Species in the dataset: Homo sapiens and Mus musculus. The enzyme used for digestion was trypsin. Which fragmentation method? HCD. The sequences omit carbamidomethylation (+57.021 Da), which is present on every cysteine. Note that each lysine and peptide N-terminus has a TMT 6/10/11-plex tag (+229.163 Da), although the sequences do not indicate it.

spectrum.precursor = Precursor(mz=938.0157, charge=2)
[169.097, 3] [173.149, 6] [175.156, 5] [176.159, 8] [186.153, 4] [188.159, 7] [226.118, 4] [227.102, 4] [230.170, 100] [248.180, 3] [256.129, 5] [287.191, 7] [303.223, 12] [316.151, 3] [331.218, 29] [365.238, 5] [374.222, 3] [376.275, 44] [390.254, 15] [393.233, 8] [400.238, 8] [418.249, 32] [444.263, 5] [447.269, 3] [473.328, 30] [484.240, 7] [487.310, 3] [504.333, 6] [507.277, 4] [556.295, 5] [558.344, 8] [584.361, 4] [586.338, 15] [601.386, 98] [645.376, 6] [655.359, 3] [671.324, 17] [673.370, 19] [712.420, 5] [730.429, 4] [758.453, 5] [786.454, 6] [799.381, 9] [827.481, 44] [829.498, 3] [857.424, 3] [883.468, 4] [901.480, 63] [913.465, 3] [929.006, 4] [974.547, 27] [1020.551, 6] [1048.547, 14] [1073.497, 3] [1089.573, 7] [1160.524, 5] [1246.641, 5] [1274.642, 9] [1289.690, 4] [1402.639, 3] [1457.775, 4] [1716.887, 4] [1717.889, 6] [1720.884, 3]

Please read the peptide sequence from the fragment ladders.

The neutral mass calculated from the precursor m/z 938.0157 and charge 2+ is 1874.017 Da.

y-ion ladder, read starting at the C-terminus, from H2O plus a proton (19.018):
y1 376.275: +357.257 = K(+229.16)
y2 504.333: +128.058 = Q
y3 601.386: +97.053 = P
y4 730.429: +129.043 = E
y5 827.481: +97.052 = P
y6 974.547: +147.066 = F
y7 1089.573: +115.026 = D
y9 1289.690: +200.117 = a gap that fits L/I + S, or T + V (order open)
y11 1457.775: +168.085 = a gap that fits A + P (order open)
Last y ion to whole peptide (MH+): 417.25 = a gap that fits S + T, after taking off the terminal +229.16 (order open)

b series, read from the N-terminus, beginning at a proton (1.007):
b1 331.218: +330.211 = T with the terminal +229.16
b2 418.249: +87.031 = S
b4 586.338: +168.089 = a gap that fits A + P (order open)
b5 673.370: +87.032 = S
b6 786.454: +113.084 = L/I
b7 901.480: +115.026 = D
b8 1048.547: +147.067 = F
b10 1274.642: +226.095 = a gap that fits E + P (order open)
How far from the last b ion to MH+ minus water? 582.37 = an unread stretch

Result: TS<gap 168.089>SLDFPEPQK, incomplete where a mass is shown. Read L as L or I.

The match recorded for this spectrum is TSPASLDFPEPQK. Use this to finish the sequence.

PA accounts for the 168.089 gap (calc. 168.090).
The whole peptide comes to 1874.019 Da, against 1874.017 measured.

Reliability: 0.99
Marked peaks: int. PA 169.097, int. PQ 226.118, int. PE 227.102, tag ion 230.170, int. SPA 256.129, a1 303.223, int. SLD 316.151, b1 331.218, y1 376.275, a2 390.254, b2-H2O 400.238, b2 418.249, int. PASLD 484.240, a3 487.310, y2 504.333, a4 558.344, y3-NH3 584.361, b4 586.338, y3 601.386, a5 645.376, b5-H2O 655.359, b5 673.370, y4-H2O 712.420, y4 730.429, b6 786.454, y5 827.481, b7-H2O 883.468, b7 901.480, parent-H2O^2 929.006, y6 974.547, a8 1020.551, b8 1048.547, y7 1089.573, a10 1246.641, b10 1274.642, y9 1289.690, y11 1457.775